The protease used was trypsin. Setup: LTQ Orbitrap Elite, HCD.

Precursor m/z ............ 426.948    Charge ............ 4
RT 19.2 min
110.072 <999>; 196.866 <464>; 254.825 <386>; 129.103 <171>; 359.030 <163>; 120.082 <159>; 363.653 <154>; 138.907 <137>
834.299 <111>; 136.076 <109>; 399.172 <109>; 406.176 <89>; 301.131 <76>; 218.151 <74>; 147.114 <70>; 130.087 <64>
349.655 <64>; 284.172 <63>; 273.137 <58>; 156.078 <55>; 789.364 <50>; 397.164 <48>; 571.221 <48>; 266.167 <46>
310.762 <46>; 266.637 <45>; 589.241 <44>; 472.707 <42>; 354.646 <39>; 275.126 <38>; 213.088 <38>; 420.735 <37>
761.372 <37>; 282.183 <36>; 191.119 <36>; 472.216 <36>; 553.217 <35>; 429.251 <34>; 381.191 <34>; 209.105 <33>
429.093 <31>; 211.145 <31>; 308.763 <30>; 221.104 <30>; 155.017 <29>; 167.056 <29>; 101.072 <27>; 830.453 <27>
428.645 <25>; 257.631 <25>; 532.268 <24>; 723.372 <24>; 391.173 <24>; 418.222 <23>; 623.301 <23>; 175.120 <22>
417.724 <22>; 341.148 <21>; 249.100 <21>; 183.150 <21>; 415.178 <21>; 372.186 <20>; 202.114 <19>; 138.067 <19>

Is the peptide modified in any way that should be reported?
No.

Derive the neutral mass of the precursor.
That works out to 1703.763 Da: (m/z − 1.00728) × 4.

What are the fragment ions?
147.114: y1 +K
284.172: y2 +H
761.372: y6
381.191: y6 2+
301.131: b2 +HY
415.178: b3 +N
589.241: b5 +SS
363.653: b6 2+ +H
399.172: b7 2+ +A
472.707: b8 2+ +F
129.103: y1-H2O
130.087: y1-NH3
532.268: y4-NH3
266.637: y4-NH3 2+
372.186: y6-H2O 2+
397.164: b3-H2O
354.646: b6-H2O 2+
273.137: a2
209.105: int(HA)
213.088: int(PD)
275.126: int(HH)
341.148: int(PDQ)
101.072: immonium Q
110.072: immonium H
120.082: immonium F
136.076: immonium Y

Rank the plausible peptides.
HYNSSHAFPDQHHK [firm, 99%]

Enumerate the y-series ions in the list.
y1, y2 and y6.

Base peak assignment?
Peak m/z 110.072 -> immonium H: the immonium ion of histidine.